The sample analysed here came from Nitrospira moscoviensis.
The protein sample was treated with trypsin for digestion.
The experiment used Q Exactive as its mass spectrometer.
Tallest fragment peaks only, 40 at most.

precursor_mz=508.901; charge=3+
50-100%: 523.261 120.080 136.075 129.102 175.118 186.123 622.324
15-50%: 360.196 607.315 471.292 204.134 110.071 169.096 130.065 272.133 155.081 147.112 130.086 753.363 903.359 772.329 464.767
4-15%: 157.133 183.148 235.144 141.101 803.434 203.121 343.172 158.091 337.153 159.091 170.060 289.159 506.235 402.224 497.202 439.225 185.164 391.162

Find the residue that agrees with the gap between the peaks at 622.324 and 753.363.
Subtraction gives 131.039, which matches the residue mass of methionine (M) (131.040).

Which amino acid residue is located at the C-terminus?
Arginine (R).

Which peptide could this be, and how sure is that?
M[Oxidation]KDYFAMVYANR
Assignment confidence: 0.98

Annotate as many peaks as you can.
120.08 -> Imm-F, 136.08 -> Imm-Y, 158.09 -> y1-NH3, 175.12 -> y1, 272.13 -> y2-NH3, 289.16 -> y2, 343.17 -> y3-NH3, 360.20 -> y3, 391.16 -> b3, 497.20 -> internal DYFA, 506.24 -> y4-NH3, 523.26 -> y4, 622.32 -> y5, 753.36 -> y6, 772.33 -> b6, 903.36 -> b7

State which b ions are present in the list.
b3, b6 and b7.